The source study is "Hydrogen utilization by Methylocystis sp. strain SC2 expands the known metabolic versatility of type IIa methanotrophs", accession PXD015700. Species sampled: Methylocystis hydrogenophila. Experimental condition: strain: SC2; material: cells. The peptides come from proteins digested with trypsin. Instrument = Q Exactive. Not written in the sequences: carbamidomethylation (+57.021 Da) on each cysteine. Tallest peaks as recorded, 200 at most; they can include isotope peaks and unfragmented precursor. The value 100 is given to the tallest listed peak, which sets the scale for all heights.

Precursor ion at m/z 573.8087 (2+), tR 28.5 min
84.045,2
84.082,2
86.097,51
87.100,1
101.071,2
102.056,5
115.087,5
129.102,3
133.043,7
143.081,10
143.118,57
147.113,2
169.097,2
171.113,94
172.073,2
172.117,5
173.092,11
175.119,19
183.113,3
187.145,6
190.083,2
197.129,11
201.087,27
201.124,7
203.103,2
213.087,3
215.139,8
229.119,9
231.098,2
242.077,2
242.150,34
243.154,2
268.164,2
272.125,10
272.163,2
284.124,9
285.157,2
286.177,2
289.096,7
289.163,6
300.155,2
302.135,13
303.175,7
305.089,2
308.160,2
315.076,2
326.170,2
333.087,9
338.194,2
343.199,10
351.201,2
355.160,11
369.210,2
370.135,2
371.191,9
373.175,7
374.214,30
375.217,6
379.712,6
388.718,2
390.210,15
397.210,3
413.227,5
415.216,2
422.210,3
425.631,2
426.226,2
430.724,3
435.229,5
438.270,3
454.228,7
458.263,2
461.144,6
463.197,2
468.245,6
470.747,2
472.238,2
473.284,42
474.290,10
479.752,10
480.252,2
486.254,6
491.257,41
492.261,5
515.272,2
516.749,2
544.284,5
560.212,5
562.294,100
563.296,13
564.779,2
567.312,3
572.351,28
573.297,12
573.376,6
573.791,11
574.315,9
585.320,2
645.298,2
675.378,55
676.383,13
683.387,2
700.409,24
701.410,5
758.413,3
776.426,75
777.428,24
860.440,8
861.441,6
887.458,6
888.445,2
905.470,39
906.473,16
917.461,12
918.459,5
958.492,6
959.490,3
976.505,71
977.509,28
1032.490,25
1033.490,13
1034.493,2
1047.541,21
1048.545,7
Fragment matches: {"175.119": "y1 +R", "289.163": "y2 +N", "390.210": "y3 +T", "491.257": "y4 +T", "562.294": "y5 +A", "675.378": "y6 +L", "338.194": "y6²⁺", "776.426": "y7 +T", "388.718": "y7²⁺", "905.470": "y8 +E", "976.505": "y9 +A", "1047.541": "y10 +A", "171.113": "b2 +VA", "242.150": "b3 +A", "371.191": "b4 +E", "472.238": "b5 +T", "585.320": "b6 +L", "544.284": "y5-H2O", "758.413": "y7-H2O", "379.712": "y7-H2O²⁺", "887.458": "y8-H2O", "888.445": "y8-NH3", "958.492": "y9-H2O", "479.752": "y9-H2O²⁺", "515.272": "y10-H2O²⁺", "454.228": "b5-H2O", "567.312": "b6-H2O", "143.118": "a2", "343.199": "a4", "115.087": "int. AA-CO", "143.081": "int. AA", "173.092": "int. AT", "187.145": "int. TL-CO", "197.129": "int. TL-H2O", "201.087": "int. AE", "203.103": "int. TT", "213.087": "int. ET-H2O", "215.139": "int. TL", "231.098": "int. ET", "268.164": "int. TLA-H2O", "272.125": "int. AAE", "284.124": "int. AET-H2O", "286.177": "int. TLA", "302.135": "int. AET", "415.216": "int. AETL", "84.045": "imm(E-H2O)", "86.097": "imm(L/I)", "102.056": "imm(E)", "87.100": "imm(L/I)+i", "172.117": "b2+i", "243.154": "b3+i", "480.252": "y9-H2O²⁺+i", "492.261": "y4+i", "563.296": "y5+i", "676.383": "y6+i", "777.428": "y7+i", "906.473": "y8+i", "959.490": "y9-H2O+i", "977.509": "y9+i", "1048.545": "y10+i"}
Likeliest peptide: VAAETLATTNR
ID confidence: almost certain, 99%
Other contenders: none found
Modifications: none | Cleavages seen: 10 of 10 | Order not fixed by the main ion series: none